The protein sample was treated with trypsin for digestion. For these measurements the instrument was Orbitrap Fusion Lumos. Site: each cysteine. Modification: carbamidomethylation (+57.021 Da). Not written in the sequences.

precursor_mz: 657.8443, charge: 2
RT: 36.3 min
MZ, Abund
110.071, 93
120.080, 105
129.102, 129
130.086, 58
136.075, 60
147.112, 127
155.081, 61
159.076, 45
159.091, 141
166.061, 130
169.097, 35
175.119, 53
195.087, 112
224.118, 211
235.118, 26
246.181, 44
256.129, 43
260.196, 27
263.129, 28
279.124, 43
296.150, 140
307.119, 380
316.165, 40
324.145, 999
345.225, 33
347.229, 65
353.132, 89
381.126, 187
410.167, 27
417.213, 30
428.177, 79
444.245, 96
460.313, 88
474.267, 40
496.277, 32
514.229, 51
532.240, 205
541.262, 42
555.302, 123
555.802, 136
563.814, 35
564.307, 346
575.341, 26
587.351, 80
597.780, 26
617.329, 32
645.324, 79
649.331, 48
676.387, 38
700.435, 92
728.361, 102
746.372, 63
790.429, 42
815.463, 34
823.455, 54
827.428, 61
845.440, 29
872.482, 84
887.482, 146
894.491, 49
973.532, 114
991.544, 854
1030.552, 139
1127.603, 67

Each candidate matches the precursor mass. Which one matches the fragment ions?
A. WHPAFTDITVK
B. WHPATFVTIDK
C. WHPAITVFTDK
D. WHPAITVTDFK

A

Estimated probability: 99%
What each peak is:
m/z 110.07: imm H
m/z 120.08: imm F
m/z 129.10: y1-H2O
m/z 130.09: y1-NH3
m/z 147.11: y1
m/z 159.09: imm W
m/z 169.10: int PA
m/z 235.12: int HP
m/z 246.18: y2
m/z 296.15: a2
m/z 316.17: int PAF
m/z 324.15: b2
m/z 347.23: y3
m/z 417.21: int PAFT
m/z 460.31: y4
m/z 496.28: y9++
m/z 532.24: int PAFTD
m/z 555.80: y10-H2O++
m/z 575.34: y5
m/z 645.32: int PAFTDI
m/z 649.33: precursor-NH3++
m/z 676.39: y6
m/z 823.46: y7
m/z 894.49: y8
m/z 973.53: y9-H2O
m/z 991.54: y9